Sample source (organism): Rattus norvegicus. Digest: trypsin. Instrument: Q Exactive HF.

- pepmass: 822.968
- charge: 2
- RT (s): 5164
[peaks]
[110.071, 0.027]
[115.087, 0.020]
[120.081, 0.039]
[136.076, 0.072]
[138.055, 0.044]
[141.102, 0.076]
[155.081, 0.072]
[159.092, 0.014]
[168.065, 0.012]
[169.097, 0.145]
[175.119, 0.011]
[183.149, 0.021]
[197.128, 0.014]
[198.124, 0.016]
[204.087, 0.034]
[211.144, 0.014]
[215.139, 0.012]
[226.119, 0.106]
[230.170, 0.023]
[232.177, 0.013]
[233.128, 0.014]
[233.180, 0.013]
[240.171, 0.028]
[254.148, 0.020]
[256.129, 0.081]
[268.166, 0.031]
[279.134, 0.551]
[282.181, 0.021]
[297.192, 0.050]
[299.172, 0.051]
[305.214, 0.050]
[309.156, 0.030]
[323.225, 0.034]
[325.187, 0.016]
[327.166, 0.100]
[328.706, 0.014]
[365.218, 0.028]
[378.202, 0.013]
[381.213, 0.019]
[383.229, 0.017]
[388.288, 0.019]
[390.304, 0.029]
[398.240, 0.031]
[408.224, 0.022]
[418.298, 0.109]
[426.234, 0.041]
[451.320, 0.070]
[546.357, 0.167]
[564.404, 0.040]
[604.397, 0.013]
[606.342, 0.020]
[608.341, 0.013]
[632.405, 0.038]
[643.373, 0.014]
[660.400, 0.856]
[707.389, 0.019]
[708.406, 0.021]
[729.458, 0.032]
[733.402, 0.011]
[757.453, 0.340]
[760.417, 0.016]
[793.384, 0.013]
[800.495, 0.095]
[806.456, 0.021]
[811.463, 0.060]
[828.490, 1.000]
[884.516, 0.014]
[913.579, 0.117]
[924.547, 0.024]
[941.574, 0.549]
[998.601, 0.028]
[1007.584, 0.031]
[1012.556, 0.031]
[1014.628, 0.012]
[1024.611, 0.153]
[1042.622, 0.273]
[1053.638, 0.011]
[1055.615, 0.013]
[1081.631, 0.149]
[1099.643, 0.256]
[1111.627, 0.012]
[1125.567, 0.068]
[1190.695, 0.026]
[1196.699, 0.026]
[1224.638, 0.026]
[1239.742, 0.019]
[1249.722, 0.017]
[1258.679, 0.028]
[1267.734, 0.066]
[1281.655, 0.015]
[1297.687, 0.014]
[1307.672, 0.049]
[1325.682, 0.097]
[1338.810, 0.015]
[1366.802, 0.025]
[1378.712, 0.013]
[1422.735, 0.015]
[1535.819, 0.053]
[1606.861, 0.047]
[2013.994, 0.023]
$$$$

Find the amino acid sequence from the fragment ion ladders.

The neutral mass of the precursor (m/z 822.968, 2+) is 1643.921 Da.

b fragments, read from the N-terminus, starting with one proton (1.007):
b1 418.298: +417.291 = L/I with the terminal +304.21
b2 546.357: +128.059 = Q
b3 660.400: +114.043 = N
b4 757.453: +97.053 = P
b5 828.490: +71.037 = A
b6 941.574: +113.084 = L/I
b7 1042.622: +101.048 = T
b8 1099.643: +57.021 = G
b9 1196.699: +97.056 = P
b10 1267.734: +71.035 = A
b11 1366.802: +99.068 = V
Whole peptide (MH+, less water) minus the last b ion: 260.12 = a mass that would fit L/I + M(+15.99), or P + Y

So far the sequence reads (tmtpro)-LQNPALTGPAV[260.12], with masses in place of the unread parts. Each L may be isoleucine.

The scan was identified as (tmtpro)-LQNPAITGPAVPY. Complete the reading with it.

- PY: calculated 260.116, observed 260.12
The whole peptide comes to 1643.921 Da, against 1643.921 measured.

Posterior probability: 99%
Assigned peaks:
ion	m/z
immonium Y	136.076
internal-PA-CO	141.102
internal-GP	155.081
internal-PA	169.097
internal-VP	197.128
internal-IT	215.139
internal-GPA	226.119
internal-TGP	256.129
internal-PAV	268.166
y2	279.134
internal-PAI	282.181
tag ion	305.214
internal-GPAV	325.187
internal-TGPA	327.166
internal-PAVP	365.218
y3	378.202
internal-PAIT	383.229
a1	390.304
b1	418.298
b2	546.357
a3	632.405
b3-NH3	643.373
b3	660.400
a4	729.458
b4	757.453
a5	800.495
b5-NH3	811.463
b5	828.490
a6	913.579
b6-NH3	924.547
b6	941.574
a7	1014.628
b7-H2O	1024.611
b7	1042.622
b8-H2O	1081.631
b8	1099.643
b9	1196.699
a10	1239.742
b10-H2O	1249.722
b10	1267.734
a11	1338.810
b11	1366.802